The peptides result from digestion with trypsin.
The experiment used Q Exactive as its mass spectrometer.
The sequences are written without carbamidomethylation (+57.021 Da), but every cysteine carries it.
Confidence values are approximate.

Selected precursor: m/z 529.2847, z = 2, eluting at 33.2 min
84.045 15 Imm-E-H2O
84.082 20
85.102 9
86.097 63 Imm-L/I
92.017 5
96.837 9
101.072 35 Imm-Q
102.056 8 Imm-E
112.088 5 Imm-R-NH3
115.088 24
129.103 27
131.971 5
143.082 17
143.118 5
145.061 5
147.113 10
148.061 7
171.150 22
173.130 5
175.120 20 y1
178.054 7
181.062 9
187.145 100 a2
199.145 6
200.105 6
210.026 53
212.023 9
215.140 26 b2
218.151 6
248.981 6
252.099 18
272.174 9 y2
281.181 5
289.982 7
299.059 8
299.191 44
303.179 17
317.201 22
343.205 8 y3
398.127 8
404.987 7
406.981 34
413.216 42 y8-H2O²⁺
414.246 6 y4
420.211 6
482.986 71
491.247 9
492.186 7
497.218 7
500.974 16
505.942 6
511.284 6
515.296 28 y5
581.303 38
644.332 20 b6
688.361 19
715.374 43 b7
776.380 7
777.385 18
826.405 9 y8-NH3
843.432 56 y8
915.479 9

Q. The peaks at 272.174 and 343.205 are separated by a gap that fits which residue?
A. The gap comes to 71.031. The residue that fits is alanine (A), residue mass 71.037.

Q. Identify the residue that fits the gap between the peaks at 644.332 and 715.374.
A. The gap comes to 71.042. The residue that fits is alanine (A), residue mass 71.037.

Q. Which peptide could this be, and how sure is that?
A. TIQAETAAPR - very strong

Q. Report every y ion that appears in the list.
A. y1, y2, y3, y4, y5 and y8.

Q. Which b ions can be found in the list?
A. b2, b6 and b7.

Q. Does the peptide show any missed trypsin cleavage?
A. No, none.

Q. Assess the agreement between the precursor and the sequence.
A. The calculated m/z comes out at 529.2855, for an error of -1.4 ppm.